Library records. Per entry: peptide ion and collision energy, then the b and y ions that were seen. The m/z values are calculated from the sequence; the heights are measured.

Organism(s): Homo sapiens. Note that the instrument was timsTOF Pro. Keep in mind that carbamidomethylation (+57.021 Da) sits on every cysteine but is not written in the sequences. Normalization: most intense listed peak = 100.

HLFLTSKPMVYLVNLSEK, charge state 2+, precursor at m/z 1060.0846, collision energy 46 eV
251.150 85.7 b2
363.187 25.0 y3
398.219 60.7 b3
476.271 46.4 y4
511.303 81.0 b4
590.314 65.5 y5
612.350 100.0 b5
689.383 78.6 y6
699.382 40.5 b6
827.477 94.0 b7
924.530 23.8 b8
965.530 29.8 y8
1064.599 25.0 y9
1154.639 50.0 b10
1292.692 14.3 y11
1420.787 50.0 y12

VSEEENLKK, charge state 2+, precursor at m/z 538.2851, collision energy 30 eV
275.208 38.3 y2
388.292 71.6 y3
502.335 87.6 y4
631.377 81.5 y5
688.278 12.3 b6
760.420 86.4 y6
801.362 13.6 b7
889.463 30.9 y7
929.457 48.1 b8
976.495 100.0 y8

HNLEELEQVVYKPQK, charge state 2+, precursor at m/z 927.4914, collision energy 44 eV
252.109 62.5 b2
365.193 9.6 b3
372.224 100.0 y3
494.236 71.1 b4
500.319 60.6 y4
623.278 61.5 b5
663.382 24.0 y5
736.362 22.1 b6
762.451 57.7 y6
861.519 10.6 y7
865.405 10.6 b7
989.578 62.5 y8
993.464 20.2 b8
1092.532 21.2 b9
1118.620 10.6 y9
1191.600 51.9 b10
1231.704 82.7 y10
1354.664 27.9 b11
1482.759 10.6 b12
1602.874 23.1 y13

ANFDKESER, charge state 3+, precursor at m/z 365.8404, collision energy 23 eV
304.162 26.4 y2
324.669 22.3 y5^2
382.183 22.3 y6^2
391.194 43.4 y3
448.183 10.9 b4
455.717 21.5 y7^2
461.201 32.4 b8^2
512.738 15.8 y8^2
520.236 100.0 y4
648.331 24.9 y5
763.358 24.5 y6
792.352 15.5 b7

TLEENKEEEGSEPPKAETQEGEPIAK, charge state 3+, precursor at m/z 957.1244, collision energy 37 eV
557.329 17.7 y5
743.393 100.0 y7
844.405 41.9 b7
1128.511 79.1 b20^2
1172.579 62.9 y11

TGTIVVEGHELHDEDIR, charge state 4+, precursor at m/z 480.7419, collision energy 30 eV
288.203 98.7 y2
373.208 52.6 b4
392.683 100.0 y6^2
449.225 18.4 y7^2
532.273 97.4 y4
582.276 86.9 y9^2
610.786 60.5 y10^2
647.299 39.5 y5
757.409 52.6 b8
774.376 55.3 y13^2
784.358 52.6 y6
897.442 14.5 y7
1026.485 38.2 y8

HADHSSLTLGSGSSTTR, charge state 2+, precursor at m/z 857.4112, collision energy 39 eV
276.167 100.0 y2
324.130 56.5 b3
461.189 44.7 b4
548.221 95.3 b5
551.278 11.8 y5
608.300 31.8 y6
635.253 28.2 b6
695.332 36.5 y7
748.337 56.5 b7
752.353 37.6 y8
849.385 15.3 b8
865.437 35.3 y9
966.485 41.2 y10
1019.490 24.7 b10
1079.569 14.1 y11
1106.522 45.9 b11
1166.601 30.6 y12
1253.633 25.9 y13
1337.608 24.7 b14
1505.719 11.8 y15

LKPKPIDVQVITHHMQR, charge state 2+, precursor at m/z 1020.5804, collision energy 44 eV
467.334 13.6 b4
571.277 13.6 y4
677.471 58.0 b6
708.336 62.9 y5
792.498 100.0 b7
891.566 28.4 b8
1019.625 62.9 b9
1021.536 12.3 y8
1149.595 66.7 y9
1248.663 96.3 y10
1469.884 16.1 b13
1476.774 12.3 y12

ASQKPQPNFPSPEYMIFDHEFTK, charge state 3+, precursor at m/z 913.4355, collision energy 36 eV
395.229 42.7 y3
415.230 29.2 b4
426.222 13.5 b8^2
462.217 69.7 y7^2
499.756 85.4 b9^2
512.283 100.0 b5
548.283 12.4 b10^2
591.799 51.7 b11^2
640.325 27.0 b12^2
640.341 22.5 b6
661.330 25.9 y5
704.846 71.9 b13^2
776.357 25.9 y6
778.858 96.6 y12^2
786.378 11.2 b14^2
822.374 74.2 y13^2
851.437 14.6 b8
851.898 68.6 b15^2
870.901 79.8 y14^2
908.440 49.4 b16^2
923.426 49.4 y7
944.435 33.7 y15^2
998.505 24.7 b9
1036.510 11.2 y8
1039.488 36.0 b18^2
1049.983 43.8 y17^2
1162.538 29.2 y19^2
1172.539 56.2 b20^2
1182.590 28.1 b11
1226.586 12.4 y20^2
1296.597 65.2 b22^2
1643.741 11.2 y13

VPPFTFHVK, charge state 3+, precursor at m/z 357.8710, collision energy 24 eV
246.181 98.6 y2
383.240 78.6 y3
438.242 71.4 y7^2
486.769 100.0 y8^2
530.309 40.0 y4
631.356 31.4 y5
778.425 42.8 y6
875.477 47.1 y7